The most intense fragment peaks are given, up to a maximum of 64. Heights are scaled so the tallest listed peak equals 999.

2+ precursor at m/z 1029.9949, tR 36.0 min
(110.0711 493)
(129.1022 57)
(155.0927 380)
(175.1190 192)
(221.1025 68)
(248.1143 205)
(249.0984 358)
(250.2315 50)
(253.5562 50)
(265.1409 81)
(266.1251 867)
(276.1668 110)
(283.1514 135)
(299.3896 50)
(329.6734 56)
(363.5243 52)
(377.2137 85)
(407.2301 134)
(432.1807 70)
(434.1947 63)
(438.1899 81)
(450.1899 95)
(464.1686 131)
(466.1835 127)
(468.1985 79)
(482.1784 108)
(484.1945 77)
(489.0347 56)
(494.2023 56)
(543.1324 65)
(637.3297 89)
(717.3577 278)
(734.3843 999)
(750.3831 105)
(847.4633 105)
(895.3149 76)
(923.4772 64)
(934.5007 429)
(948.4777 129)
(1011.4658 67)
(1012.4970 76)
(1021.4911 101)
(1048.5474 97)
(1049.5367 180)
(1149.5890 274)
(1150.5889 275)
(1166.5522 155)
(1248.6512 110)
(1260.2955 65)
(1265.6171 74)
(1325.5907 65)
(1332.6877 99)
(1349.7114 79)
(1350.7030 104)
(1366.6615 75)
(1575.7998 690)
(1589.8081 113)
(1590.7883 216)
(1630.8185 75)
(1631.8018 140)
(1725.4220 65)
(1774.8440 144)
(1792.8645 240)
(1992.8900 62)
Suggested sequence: HQW(+31.99)PETVTNSIPPYTTR - 90%
Modified residues: dioxidation on W3
Elemental formula: C91H135N25O30
Precursor mass error: -2.6 ppm
Explained intensity: 60%
Precursor neutral mass: 2057.975 Da
Order not shown by the fragments: H1-Q2, P4-E5, P13-Y14
Marked peaks: 734.38 = y6+; 266.13 = b2+; 1575.80 = y14+; 110.07 = Imm-H; 934.50 = y8+; 249.10 = b2-NH3+; 717.36 = y6-NH3+; 1150.59 = y10+ 13C; 1149.59 = y10+; 248.11 = b2-H2O+; 175.12 = y1+; 466.18 = b3-H2O+; 1248.65 = y11+; 276.17 = y2+; 847.46 = y7+; 1350.70 = y12+ 13C; 1021.49 = precursor-NH3++; 1332.69 = y12-NH3+; 1048.55 = y9+; 637.33 = y5+; 377.21 = y3+; 1349.71 = y12+; 484.19 = b3+

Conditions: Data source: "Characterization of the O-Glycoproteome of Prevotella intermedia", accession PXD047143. The sample was obtained from Prevotella intermedia ATCC 25611 = DSM 20706. The sample: strain: ATCC 25611. Proteins were digested with trypsin. Instrument for these spectra: Orbitrap Fusion Lumos.